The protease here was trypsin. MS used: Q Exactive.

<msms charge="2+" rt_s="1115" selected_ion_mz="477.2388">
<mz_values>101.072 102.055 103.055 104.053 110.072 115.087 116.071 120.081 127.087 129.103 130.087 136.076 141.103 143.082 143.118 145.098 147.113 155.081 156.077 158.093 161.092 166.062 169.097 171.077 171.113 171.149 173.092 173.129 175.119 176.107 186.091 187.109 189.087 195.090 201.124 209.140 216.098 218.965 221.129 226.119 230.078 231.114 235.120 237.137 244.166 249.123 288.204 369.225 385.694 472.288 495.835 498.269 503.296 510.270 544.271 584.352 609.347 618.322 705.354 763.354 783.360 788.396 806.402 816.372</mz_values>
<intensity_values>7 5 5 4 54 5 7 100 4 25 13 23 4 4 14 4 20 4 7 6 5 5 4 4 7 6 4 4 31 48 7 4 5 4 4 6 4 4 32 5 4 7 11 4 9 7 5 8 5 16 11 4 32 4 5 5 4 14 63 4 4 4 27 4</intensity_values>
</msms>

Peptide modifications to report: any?
No, none to report.

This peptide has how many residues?
A total of 8 residues.

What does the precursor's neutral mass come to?
952.463 Da, obtained as 2 × (m/z − 1.00728).

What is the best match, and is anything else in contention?
FTSDSQLR
Certainty: 0.99

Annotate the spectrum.
101.072 immonium Q, 120.081 immonium F, 158.093 y1-NH3, 161.092 internal TS-CO, 171.077 internal TS-H2O, 175.119 y1, 189.087 internal TS, 216.098 internal SQ, 221.129 a2, 231.114 b2-H2O, 249.123 b2, 288.204 y2, 503.296 y4, 618.322 y5, 705.354 y6, 788.396 y7-H2O, 806.402 y7

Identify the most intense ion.
m/z 120.081 is labelled immonium F, which refers to the immonium ion of phenylalanine.